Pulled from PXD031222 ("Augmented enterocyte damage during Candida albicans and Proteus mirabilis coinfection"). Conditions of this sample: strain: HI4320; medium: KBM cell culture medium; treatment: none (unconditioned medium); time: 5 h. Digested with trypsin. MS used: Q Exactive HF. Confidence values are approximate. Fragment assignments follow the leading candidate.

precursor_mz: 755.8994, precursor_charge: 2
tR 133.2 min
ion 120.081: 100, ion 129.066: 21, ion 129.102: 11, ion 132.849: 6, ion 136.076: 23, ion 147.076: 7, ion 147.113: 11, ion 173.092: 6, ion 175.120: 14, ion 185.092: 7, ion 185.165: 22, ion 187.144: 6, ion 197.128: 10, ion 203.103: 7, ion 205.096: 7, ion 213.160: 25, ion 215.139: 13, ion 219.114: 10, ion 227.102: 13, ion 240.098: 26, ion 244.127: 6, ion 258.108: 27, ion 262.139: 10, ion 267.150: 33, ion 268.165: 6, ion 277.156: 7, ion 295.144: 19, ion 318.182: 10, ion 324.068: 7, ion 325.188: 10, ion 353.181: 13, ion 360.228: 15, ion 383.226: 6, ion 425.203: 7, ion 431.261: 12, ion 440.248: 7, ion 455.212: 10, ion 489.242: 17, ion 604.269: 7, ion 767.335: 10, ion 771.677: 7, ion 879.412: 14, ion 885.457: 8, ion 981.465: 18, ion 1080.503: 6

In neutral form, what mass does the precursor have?
First m/z − 1.00728, then × 2: 1509.784 Da.

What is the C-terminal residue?
R, arginine.

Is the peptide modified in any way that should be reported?
Negative.

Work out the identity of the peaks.
* 175.120 = y1 +R
* 489.242 = y4 +AEN
* 604.269 = y5 +D
* 767.335 = y6 +Y
* 981.465 = y8 +TI
* 213.160 = b2 +LV
* 360.228 = b3 +F
* 431.261 = b4 +A
* 185.165 = a2
* 187.144 = int(TI-CO)
* 197.128 = int(TI-H2O)
* 215.139 = int(TI)
* 219.114 = int(FA)
* 277.156 = int(IY)
* 318.182 = int(VFA)
* 120.081 = immonium F
* 136.076 = immonium Y

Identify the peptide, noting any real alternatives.
LVFAVTIYDAENR
Estimated probability: 0.99